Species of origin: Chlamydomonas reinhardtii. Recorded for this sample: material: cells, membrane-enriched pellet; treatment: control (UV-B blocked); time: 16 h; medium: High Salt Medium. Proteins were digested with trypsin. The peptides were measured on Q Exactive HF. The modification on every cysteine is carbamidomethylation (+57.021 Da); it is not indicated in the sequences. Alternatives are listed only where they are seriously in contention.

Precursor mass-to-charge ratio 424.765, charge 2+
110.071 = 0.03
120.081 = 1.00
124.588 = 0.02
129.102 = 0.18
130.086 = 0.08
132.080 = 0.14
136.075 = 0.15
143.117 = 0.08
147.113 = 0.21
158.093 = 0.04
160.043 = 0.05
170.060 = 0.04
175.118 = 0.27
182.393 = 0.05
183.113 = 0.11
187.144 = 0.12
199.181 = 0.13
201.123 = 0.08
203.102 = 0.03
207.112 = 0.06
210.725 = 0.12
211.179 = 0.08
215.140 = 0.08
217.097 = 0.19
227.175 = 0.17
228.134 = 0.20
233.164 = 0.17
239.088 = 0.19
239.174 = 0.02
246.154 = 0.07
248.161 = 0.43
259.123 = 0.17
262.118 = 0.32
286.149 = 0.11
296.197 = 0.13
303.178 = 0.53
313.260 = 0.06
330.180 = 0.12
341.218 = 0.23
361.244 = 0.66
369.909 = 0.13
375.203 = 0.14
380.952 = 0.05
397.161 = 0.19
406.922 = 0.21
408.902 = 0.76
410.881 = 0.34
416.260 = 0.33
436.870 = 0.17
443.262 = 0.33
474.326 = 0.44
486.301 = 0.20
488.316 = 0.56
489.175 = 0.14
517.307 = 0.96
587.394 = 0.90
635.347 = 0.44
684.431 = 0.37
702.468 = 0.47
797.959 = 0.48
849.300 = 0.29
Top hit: FNLILTK
Match probability: 0.99
Mods: none
Chemical formula: C41H69N9O10
Cleavages seen: 5 of 6
Protein's organism: Chlamydomonas reinhardtii
Neutral mass: 847.515 Da
Stretches of unproven order: F1-N2
Peak assignments: imm(F) at 120.081, y1-H2O at 129.102, y1-NH3 at 130.086, y1 at 147.113, y2 at 248.161, b2 at 262.118, int(NLI) at 341.218, y3 at 361.244, b3 at 375.203, y4 at 474.326, y6-NH3 at 684.431